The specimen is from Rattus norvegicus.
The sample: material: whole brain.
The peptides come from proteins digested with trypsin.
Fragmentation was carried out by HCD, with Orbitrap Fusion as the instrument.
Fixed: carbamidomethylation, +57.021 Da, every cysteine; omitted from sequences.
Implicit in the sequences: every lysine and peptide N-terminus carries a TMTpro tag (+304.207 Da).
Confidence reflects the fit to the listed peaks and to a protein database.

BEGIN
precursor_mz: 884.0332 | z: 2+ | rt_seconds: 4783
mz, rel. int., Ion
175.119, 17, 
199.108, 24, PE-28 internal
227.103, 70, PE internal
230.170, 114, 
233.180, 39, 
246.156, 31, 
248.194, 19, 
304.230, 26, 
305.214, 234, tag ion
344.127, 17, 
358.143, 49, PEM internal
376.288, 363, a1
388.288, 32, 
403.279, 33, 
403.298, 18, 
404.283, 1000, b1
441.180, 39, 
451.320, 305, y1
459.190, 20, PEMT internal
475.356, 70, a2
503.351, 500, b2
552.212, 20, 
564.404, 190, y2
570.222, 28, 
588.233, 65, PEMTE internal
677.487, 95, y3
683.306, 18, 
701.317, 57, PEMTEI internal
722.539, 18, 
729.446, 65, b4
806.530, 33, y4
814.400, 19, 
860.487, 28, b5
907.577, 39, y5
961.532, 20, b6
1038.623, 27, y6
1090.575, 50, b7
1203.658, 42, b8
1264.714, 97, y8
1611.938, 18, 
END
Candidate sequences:
1) VVPEMTEILK (confidence 0.99)
Mods: only the fixed ones
Formula: C68[13C]14H141N13[15N]4O22S
Precursor error: +0.5 ppm
Bond coverage: 8 of 9
Protein: Electron transfer flavoprotein subunit alpha, mitochondrial (Etfa, P13803)
Residues: 322-331
Taxon: Rattus norvegicus
Neutral mass: 1766.052 Da